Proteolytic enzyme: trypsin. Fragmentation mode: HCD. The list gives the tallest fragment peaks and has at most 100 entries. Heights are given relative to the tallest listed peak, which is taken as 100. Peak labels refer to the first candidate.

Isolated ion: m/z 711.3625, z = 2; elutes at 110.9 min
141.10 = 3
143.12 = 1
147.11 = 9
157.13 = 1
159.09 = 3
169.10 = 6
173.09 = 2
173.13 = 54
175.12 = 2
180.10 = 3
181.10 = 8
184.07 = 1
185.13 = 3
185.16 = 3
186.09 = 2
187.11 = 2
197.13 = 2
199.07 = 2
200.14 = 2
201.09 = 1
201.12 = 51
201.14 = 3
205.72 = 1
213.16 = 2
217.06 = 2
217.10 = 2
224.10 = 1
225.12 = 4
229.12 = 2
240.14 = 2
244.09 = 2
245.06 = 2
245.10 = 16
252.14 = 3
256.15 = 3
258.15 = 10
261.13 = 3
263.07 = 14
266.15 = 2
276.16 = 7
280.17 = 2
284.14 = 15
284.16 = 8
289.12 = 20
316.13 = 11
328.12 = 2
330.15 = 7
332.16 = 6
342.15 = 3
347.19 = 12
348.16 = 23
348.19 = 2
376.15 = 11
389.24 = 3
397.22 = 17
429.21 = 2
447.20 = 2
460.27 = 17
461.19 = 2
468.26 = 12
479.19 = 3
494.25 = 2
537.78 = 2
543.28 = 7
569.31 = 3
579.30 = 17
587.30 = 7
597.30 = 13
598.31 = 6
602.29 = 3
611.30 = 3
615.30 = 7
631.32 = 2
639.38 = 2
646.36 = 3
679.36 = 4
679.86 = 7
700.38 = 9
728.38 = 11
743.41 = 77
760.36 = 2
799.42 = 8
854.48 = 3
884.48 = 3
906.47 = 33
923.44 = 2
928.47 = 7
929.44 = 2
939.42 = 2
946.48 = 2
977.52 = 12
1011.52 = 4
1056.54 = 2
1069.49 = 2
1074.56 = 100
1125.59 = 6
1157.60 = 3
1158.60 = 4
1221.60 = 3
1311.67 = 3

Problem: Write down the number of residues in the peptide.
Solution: It has 12 residues.

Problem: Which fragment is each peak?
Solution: 147.11 (y1 +K), 276.16 (y2 +E), 347.19 (y3 +A), 460.27 (y4 +L), 646.36 (y5 +W), 743.41 (y6 +P), 906.47 (y7 +Y), 977.52 (y8 +A), 1074.56 (y9 +P), 537.78 (y9²⁺), 1221.60 (y10 +M(ox)), 611.30 (y10²⁺), 201.12 (b2 +SI), 348.16 (b3 +M(ox)), 258.15 (y2-H2O), 1056.54 (y9-H2O), 1157.60 (y10-CH4SO), 579.30 (y10-CH4SO²⁺), 602.29 (y10-H2O²⁺), 284.16 (b3-CH4SO), 330.15 (b3-H2O), 1011.52 (b9-CH4SO), 173.13 (a2), 679.36 (parent-CH4SO²⁺), 141.10 (internal-PA-CO), 157.13 (internal-LA-CO), 169.10 (internal-PA), 173.09 (internal-AE-CO), 185.13 (internal-LA), 201.09 (internal-AE), 217.10 (internal-M(ox)P-CO), 245.10 (internal-M(ox)P), 261.13 (internal-IM(ox)), 316.13 (internal-M(ox)PA), 332.16 (internal-PAY), 397.22 (internal-PWL), 447.20 (internal-YPW), 468.26 (internal-PWLA), 479.19 (internal-M(ox)PAY), 159.09 (Imm-W), 1158.60 (y10-CH4SO M+1)

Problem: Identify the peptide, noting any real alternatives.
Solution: SIM(ox)PAYPWLAEK
Match confidence: near certain, 99%
Probable co-eluting peptide: M(ox)DIANEESVNSAVDHILEK [z=3] - 263.07 (b2), 376.15 (b3), 389.24 (y3), 639.38 (y5), 1125.59 (y10)